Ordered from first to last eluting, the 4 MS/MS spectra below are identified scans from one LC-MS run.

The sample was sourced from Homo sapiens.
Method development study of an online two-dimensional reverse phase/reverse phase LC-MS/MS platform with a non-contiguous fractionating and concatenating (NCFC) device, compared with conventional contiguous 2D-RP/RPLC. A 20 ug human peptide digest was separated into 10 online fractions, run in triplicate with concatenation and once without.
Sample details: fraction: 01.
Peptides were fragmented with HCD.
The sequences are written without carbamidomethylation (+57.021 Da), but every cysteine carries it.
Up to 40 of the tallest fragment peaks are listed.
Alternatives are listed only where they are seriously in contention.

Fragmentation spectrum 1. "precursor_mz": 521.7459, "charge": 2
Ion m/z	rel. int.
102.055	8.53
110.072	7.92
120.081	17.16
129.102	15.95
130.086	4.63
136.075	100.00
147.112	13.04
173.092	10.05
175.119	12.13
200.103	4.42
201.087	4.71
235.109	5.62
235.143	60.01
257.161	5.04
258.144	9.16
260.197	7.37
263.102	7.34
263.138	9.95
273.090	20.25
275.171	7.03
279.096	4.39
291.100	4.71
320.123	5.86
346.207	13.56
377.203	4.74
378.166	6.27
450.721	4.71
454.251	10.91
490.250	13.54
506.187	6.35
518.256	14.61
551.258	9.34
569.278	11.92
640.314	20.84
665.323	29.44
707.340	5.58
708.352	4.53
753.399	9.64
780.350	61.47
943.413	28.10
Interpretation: VYDFGDAQK
Chance of being right: 99%
Calculated monoisotopic mass: 1041.4767 Da; Bond coverage: 7 of 8; Stretches of unproven order: G5-D6
Peak identities: {"y1": 147.11, "y2": 275.17, "y3": 346.21, "y5": 518.26, "y6": 665.32, "y7": 780.35, "y8": 943.41, "b2": 263.14, "b3": 378.17, "y1-H2O": 129.10, "y1-NH3": 130.09, "y2-H2O": 257.16, "y2-NH3": 258.14, "a2": 235.14, "int AQ": 200.10, "int DF-CO": 235.11, "int DF": 263.10, "int YD": 279.10, "int DFG": 320.12, "Imm-F": 120.08, "Imm-Y": 136.08}

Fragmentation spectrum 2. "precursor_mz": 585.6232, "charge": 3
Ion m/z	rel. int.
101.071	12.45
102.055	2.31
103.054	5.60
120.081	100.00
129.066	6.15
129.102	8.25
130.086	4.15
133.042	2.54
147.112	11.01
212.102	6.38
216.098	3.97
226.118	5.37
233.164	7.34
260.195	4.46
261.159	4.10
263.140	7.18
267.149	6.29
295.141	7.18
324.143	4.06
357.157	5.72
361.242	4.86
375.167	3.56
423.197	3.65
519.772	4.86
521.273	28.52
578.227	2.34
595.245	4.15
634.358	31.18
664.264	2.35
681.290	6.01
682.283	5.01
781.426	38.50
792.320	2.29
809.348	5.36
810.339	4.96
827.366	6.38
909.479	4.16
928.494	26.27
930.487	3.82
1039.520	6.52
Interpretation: AGPNTNGSQFFICTIK
Chance of being right: 99%
Calculated monoisotopic mass: 1753.8458 Da; Bond coverage: 9 of 15; Stretches of unproven order: A1-G2, N4-Q9
Peak identities: {"y1": 147.11, "y2": 260.20, "y3": 361.24, "y4": 521.27, "y5": 634.36, "y6": 781.43, "y7": 928.49, "b2": 129.07, "b3": 226.12, "b9": 827.37, "y1-H2O": 129.10, "y1-NH3": 130.09, "y8-NH3": 1039.52, "y8-H2O++": 519.77, "b5-H2O": 423.20, "b7-NH3": 595.25, "b8-H2O": 681.29, "b8-NH3": 682.28, "b9-H2O": 809.35, "b9-NH3": 810.34, "a2": 101.07, "int PN": 212.10, "int NT": 216.10, "int FI-CO": 233.16, "int FI": 261.16, "int FF-CO": 267.15, "int FF": 295.14, "int ICT-H2O": 357.16, "int ICT": 375.17, "Imm-F": 120.08, "Imm-C(cam)": 133.04}

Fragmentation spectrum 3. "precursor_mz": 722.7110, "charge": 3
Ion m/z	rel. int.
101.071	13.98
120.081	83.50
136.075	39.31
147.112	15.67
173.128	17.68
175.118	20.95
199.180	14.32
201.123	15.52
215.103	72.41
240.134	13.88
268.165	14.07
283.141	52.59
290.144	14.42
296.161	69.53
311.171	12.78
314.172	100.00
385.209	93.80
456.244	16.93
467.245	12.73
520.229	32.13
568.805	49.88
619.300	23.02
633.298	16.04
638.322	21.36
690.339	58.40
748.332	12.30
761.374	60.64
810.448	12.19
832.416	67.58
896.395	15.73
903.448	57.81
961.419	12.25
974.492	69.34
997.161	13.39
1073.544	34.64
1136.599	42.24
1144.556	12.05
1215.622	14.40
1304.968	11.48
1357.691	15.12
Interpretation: [Acetyl]-ATVAANPAAAAAAVAAAAAVTEDR
Chance of being right: 99%
Calculated monoisotopic mass: 2165.1077 Da; Bond coverage: 16 of 23; Stretches of unproven order: A1-T2, N6-A9, T21-E22
Peak identities: {"y1": 175.12, "y2": 290.14, "y4": 520.23, "y5": 619.30, "y6": 690.34, "y7": 761.37, "y8": 832.42, "y9": 903.45, "y10": 974.49, "y11": 1073.54, "y13": 1215.62, "y15": 1357.69, "b2": 215.10, "b3": 314.17, "b4": 385.21, "b5": 456.24, "b3-H2O": 296.16, "int TV-CO": 173.13, "int TV": 201.12, "int PAA": 240.13, "int ANP": 283.14, "int PAAA": 311.17}

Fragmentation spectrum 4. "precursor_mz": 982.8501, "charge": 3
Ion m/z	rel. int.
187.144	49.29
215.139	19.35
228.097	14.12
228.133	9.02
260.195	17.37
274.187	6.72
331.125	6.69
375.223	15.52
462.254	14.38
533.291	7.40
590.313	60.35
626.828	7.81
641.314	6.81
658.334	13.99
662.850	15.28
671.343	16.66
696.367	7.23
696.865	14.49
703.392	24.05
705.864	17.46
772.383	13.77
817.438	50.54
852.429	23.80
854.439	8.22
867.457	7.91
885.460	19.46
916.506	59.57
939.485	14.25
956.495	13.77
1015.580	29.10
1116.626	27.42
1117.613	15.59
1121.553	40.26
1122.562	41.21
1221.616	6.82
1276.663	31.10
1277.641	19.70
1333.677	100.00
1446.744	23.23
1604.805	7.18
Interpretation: TISENLNLALNSASAIGCTVVNIGASDLK via the M+1 peak
Chance of being right: 90%
Calculated monoisotopic mass: 2944.5176 Da; Bond coverage: 19 of 28; Stretches of unproven order: T1-I2, S3-L6, L10-A13, S14-A15, L28-K29
Peak identities: {"y2": 260.20, "y3": 375.22, "y4": 462.25, "y5": 533.29, "y6": 590.31, "y7": 703.39, "y8": 817.44, "y9": 916.51, "y10": 1015.58, "y11": 1116.63, "y12": 1276.66, "y13": 1333.68, "y14": 1446.74, "y16": 1604.81, "b2": 215.14, "b6": 658.33, "b7": 772.38, "b8": 885.46, "b9": 956.50, "b6-NH3": 641.31, "b8-H2O": 867.46, "b9-NH3": 939.49, "a2": 187.14, "int NL": 228.13, "int SEN": 331.13}